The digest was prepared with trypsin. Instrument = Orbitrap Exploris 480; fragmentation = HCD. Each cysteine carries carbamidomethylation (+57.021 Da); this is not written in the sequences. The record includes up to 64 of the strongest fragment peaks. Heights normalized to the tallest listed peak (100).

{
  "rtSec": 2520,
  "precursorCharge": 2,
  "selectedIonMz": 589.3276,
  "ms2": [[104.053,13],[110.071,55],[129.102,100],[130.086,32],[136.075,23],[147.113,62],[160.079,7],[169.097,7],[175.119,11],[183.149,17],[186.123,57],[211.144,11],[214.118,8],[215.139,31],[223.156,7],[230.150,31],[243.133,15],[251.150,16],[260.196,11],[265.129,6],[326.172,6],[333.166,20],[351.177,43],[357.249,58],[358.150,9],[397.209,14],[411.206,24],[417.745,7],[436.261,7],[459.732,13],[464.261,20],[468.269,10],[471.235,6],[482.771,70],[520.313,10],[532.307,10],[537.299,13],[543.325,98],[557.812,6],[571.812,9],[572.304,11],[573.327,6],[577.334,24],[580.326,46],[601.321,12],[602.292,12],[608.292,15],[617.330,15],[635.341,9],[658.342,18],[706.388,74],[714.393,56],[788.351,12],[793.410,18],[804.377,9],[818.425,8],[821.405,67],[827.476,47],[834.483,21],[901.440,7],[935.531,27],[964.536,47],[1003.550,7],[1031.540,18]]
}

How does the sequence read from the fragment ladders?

The uncharged mass of the precursor at m/z 589.3276 (2+) is 1176.641 Da.

y series (read from the C-terminus; start 19.018, water plus a proton):
y1 147.113: +128.095 = K
y2 260.196: +113.083 = L/I
y3 357.249: +97.053 = P
y4 520.313: +163.064 = Y
y5 577.334: +57.021 = G
y6 714.393: +137.059 = H
y7 827.476: +113.083 = L/I
y8 964.536: +137.060 = H
Delta mass, final y ion to intact peptide (MH+): 213.11 = a gap that could be G + R, or N + V

With a proton (1.007) as the starting point, the b ladder from the N-terminus reads:
b2 214.118: +213.111 = a gap that could be G + R, or N + V
b3 351.177: +137.059 = H
b4 464.261: +113.084 = L/I
b5 601.321: +137.060 = H
b6 658.342: +57.021 = G
b7 821.405: +163.063 = Y
b9 1031.540: +210.135 = a gap that could be L/I + P
Going from the last b ion to the whole peptide (MH+ minus water): 128.10 = K

These singly charged ions give only part of the sequence: [gap 213.111]HLHGYPLK. L = Leu or Ile.

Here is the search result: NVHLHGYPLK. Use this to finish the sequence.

213.111 = NV (calculated 213.111)
Its calculated mass is 1176.640 Da, and the precursor gives 1176.641.

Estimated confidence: 99%
Annotation:
110.07 Imm-H
129.10 y1-H2O
130.09 y1-NH3
136.08 Imm-Y
147.11 y1
183.15 int PL-CO
186.12 a2
211.14 int PL
214.12 b2
223.16 int HL-CO
251.15 int HL
260.20 y2
333.17 b3-H2O
351.18 b3
357.25 y3
358.15 int HGY
411.21 b7 2+
459.73 b8 2+
464.26 b4
471.24 int LHGY
482.77 y8 2+
520.31 y4
532.31 y9 2+
573.33 a5
577.33 y5
580.33 precursor-H2O 2+
601.32 b5
658.34 b6
714.39 y6
793.41 a7
804.38 b7-NH3
821.41 b7
827.48 y7
964.54 y8
1031.54 b9
Probably co-isolated: ELTKYPVATR, charge 2, m/z 589.33; its peaks: y1 175.12, b2 243.13, y5 543.33, b5 635.34, y6 706.39, y7 834.48, y8 935.53, b9 1003.55